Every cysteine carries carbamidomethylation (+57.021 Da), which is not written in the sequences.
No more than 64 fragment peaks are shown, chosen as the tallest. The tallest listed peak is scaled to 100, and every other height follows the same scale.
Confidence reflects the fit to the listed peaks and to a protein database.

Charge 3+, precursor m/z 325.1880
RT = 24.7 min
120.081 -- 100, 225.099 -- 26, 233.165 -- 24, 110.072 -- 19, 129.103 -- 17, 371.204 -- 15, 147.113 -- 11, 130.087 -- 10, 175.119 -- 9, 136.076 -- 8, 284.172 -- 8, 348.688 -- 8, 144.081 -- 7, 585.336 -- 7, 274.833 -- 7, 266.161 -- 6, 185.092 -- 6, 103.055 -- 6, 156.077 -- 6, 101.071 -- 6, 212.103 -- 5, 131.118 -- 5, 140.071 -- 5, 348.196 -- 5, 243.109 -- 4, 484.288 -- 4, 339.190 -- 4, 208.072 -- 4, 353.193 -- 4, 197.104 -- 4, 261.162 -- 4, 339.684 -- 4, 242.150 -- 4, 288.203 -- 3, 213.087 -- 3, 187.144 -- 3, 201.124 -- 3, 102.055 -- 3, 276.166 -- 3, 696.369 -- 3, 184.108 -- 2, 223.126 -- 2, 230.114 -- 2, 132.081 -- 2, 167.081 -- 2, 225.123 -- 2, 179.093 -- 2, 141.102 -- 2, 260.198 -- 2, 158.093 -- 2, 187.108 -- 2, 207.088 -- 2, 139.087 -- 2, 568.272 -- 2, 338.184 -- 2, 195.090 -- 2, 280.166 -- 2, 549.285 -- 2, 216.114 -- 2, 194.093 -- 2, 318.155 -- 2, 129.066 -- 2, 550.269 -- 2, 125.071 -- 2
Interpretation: FIQTLSHK
ID confidence: firm
Mods: none
Calculated mass: 972.5393 Da
Mass error: +3.0 ppm
Explained intensity: 70%
Bonds covered: 7 of 7
Organism: Homo sapiens
Precursor neutral mass: 972.542 Da
Stretches of unproven order: none
Assigned peaks: 147.113 y1 | 284.172 y2 | 371.204 y3 | 484.288 y4 | 585.336 y5 | 276.166 y7+++ | 261.162 b2 | 129.103 y1-H2O | 130.087 y1-NH3 | 266.161 y2-H2O | 353.193 y3-H2O | 696.369 y6-NH3 | 348.196 y6-H2O++ | 348.688 y6-NH3++ | 233.165 a2 | 197.104 internal SH-CO | 201.124 internal LS | 207.088 internal SH-H2O | 212.103 internal QT-H2O | 225.099 internal SH | 230.114 internal QT | 242.150 internal IQ | 338.184 internal LSH | 101.071 imm Q | 110.072 imm H | 120.081 imm F

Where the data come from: organism=Homo sapiens. Experimental condition: method: Q Exactive, LC-MS/MS. The proteins had been digested by trypsin. Dissociation method: HCD.